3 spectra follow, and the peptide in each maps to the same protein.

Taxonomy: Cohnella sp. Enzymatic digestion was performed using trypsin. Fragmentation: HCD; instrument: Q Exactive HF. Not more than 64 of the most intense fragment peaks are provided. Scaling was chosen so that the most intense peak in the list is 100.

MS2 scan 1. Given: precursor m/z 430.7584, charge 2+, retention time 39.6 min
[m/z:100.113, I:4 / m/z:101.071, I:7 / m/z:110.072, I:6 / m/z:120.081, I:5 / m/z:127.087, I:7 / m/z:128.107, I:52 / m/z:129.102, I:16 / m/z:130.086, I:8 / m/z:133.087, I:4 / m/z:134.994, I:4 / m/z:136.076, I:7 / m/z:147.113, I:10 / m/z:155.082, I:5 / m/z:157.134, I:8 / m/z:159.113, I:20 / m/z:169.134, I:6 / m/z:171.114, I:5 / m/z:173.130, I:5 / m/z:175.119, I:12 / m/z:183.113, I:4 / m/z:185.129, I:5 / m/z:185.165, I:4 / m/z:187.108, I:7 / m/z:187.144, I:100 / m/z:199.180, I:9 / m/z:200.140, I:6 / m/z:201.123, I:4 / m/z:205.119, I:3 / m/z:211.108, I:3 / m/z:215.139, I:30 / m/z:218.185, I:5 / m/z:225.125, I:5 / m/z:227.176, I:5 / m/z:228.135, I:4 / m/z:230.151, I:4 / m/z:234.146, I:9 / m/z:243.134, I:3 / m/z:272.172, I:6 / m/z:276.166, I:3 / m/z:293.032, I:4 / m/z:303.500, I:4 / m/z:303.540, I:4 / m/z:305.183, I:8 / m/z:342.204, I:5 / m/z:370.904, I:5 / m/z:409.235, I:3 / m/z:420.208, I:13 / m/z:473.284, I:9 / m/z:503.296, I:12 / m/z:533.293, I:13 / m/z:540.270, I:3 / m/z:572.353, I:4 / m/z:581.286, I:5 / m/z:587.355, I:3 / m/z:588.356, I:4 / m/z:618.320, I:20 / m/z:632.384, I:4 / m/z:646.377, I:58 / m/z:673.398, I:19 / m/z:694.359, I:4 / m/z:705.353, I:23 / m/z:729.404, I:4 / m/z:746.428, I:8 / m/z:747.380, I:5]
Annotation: y1 +K = 147.113; y2 +S = 234.146; y3 +A = 305.183; y4 +D = 420.208; y5 +I = 533.293; y6 +L = 646.377; b2 +TI = 215.139; y1-H2O = 129.102; y1-NH3 = 130.086; a2 = 187.144; internal-LID = 342.204
Top candidate: TILIDASK, very strong

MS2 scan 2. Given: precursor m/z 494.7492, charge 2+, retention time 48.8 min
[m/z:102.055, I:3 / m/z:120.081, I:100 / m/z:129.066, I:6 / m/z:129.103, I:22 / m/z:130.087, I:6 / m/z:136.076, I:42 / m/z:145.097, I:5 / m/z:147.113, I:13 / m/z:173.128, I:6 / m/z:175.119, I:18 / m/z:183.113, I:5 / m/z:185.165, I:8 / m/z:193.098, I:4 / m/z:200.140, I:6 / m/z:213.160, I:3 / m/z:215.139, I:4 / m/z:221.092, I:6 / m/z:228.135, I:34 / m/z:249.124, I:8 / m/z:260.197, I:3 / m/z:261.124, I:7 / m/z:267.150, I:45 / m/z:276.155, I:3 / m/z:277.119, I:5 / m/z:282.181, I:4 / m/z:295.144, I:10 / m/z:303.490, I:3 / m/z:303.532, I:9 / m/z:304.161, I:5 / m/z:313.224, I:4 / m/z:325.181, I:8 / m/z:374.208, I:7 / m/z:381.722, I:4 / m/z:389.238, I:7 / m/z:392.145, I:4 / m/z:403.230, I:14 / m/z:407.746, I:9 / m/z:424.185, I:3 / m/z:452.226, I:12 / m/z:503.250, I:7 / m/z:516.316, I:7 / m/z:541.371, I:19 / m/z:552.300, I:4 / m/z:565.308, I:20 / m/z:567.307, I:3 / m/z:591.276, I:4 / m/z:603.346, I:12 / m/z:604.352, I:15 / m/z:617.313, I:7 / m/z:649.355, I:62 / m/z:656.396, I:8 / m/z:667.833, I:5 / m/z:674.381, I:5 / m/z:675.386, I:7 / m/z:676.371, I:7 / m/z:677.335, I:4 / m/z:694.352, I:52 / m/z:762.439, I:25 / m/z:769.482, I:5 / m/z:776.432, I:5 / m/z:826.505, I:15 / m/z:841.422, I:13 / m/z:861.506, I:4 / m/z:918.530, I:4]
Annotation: y1 +R = 175.119; y3 +YN = 452.226; y4 +L = 565.308; y5 +E = 694.352; y6 +F = 841.422; b2 +FF = 295.144; b3 +E = 424.185; a2 = 267.150; internal-FE-CO = 249.124; internal-FE = 277.119; E immonium = 102.055; F immonium = 120.081; Y immonium = 136.076
Top candidate: FFELYNR, very strong
Probable second peptide in the scan: AGVLPYLEK, 2+, precursor 495.29. Ions: b2 = 129.066; y1 = 147.113; b3 = 228.135; y2 = 276.155; y3 = 389.238; y4 = 552.300; y5 = 649.355; y6 = 762.439; y7 = 861.506; y8 = 918.530

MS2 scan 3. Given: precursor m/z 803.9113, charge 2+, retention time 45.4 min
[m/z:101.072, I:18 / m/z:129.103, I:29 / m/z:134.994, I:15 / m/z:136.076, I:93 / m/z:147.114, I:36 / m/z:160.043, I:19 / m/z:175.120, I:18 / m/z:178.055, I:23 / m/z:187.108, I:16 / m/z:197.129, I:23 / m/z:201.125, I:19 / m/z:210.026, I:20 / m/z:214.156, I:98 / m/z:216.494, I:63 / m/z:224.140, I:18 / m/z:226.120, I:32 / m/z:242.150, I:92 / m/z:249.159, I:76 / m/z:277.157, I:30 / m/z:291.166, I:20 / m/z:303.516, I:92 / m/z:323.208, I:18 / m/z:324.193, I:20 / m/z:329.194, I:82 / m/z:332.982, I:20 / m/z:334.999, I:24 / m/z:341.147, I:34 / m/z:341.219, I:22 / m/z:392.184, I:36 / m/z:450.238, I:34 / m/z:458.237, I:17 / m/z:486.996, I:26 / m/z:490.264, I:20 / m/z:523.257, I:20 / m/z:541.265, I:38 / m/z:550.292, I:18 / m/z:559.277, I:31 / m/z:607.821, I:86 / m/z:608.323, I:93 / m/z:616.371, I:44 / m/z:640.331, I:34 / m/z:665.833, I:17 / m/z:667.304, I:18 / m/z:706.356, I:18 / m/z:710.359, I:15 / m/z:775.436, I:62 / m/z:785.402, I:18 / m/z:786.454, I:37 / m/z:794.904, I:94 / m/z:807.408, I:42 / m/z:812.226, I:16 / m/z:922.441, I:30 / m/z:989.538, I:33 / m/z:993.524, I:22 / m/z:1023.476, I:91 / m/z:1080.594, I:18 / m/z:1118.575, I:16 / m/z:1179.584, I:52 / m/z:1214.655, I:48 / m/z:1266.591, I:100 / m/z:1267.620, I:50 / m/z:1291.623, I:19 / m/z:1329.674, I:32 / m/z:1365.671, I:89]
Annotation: y1 +R = 175.120; y3 +PG = 329.194; y4 +E = 458.237; y6 +TF = 706.356; y7 +T = 807.408; y8 +D = 922.441; y9 +T = 1023.476; y11 +GV = 1179.584; y12 +S = 1266.591; y13 +V = 1365.671; b2 +QI = 242.150; b3 +V = 341.219; b2-H2O = 224.140; b3-H2O = 323.208; b3-NH3 = 324.193; a1 = 101.072; a2 = 214.156; prec-H2O^2 = 794.904
Top candidate: QIVSGVTDTTFEPGR, very strong

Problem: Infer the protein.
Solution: S-layer homology domain-containing protein (KB449_03540, A0ABT6TAZ2, Cohnella hashimotonis).